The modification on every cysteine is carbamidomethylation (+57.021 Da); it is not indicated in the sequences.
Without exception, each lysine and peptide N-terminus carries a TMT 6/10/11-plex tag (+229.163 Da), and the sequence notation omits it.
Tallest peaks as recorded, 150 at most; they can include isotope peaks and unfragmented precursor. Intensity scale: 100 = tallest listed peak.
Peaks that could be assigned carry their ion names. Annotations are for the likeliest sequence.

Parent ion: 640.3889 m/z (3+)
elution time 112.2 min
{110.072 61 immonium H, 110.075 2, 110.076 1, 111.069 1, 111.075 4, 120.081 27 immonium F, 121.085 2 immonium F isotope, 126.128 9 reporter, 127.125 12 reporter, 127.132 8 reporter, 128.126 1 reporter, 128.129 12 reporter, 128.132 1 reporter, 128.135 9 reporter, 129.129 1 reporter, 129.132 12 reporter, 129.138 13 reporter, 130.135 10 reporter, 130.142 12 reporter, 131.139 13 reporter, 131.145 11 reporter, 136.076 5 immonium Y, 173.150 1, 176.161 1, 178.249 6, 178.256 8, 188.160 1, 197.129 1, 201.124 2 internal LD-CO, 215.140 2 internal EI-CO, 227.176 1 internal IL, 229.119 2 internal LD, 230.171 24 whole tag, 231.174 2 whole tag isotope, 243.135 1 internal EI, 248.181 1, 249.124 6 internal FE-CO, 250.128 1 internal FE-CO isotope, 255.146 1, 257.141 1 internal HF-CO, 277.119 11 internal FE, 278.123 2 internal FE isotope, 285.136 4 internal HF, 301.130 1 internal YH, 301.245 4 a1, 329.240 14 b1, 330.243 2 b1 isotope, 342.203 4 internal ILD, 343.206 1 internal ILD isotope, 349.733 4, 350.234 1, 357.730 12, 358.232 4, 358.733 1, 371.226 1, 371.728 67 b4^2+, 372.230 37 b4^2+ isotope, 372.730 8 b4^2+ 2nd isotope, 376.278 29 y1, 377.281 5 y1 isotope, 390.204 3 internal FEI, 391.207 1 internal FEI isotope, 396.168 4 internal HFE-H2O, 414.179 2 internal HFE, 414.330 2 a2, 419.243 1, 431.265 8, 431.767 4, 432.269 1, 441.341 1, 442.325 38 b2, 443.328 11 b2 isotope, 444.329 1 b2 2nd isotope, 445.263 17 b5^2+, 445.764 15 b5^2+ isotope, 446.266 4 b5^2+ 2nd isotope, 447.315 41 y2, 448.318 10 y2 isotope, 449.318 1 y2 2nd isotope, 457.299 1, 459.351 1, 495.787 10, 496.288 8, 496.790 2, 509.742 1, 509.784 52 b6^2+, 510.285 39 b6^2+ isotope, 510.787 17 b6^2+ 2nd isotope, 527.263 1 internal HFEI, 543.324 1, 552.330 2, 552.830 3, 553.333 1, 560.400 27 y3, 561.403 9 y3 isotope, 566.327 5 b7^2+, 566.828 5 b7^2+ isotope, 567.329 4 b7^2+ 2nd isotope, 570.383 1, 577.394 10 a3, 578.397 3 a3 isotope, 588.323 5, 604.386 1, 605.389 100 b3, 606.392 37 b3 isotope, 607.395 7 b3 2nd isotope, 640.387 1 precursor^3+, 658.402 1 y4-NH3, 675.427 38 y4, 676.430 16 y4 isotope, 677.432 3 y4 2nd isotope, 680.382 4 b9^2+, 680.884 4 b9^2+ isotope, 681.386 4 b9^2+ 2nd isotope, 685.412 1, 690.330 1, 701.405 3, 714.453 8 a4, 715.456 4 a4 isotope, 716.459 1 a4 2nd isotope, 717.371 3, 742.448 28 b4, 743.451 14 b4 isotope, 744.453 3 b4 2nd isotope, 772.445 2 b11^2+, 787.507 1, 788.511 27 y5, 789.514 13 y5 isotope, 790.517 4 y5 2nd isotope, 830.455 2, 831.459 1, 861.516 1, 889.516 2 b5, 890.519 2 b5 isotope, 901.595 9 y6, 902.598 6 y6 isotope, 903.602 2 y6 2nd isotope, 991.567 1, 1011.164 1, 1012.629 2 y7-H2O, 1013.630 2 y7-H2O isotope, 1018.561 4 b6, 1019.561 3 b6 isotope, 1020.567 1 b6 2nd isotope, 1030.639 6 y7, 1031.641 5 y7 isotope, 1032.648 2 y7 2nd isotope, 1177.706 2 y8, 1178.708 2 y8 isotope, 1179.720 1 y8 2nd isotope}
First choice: VLYHFEILDIAK
ID confidence: firm, 99%
PTMs: only the fixed ones
Chemical formula: C87[13C]8H149N17[15N]2O22
Monoisotopic mass: 1918.1334 Da
Mass error: +6.0 ppm
Cleavages seen: 11 of 11
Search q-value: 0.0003
Neutral mass: 1918.145 Da
Stretches of unproven order: none

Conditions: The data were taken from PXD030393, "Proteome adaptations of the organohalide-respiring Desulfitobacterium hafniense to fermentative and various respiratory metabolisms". Sample from Desulfitobacterium hafniense DCB-2. Recorded for this sample: strain: DCB-2; material: cells; extract: OFF-Gel peptide fraction; fraction: 05. The digest was prepared with trypsin. Mass spectrometer Orbitrap Fusion Lumos, fragmentation HCD.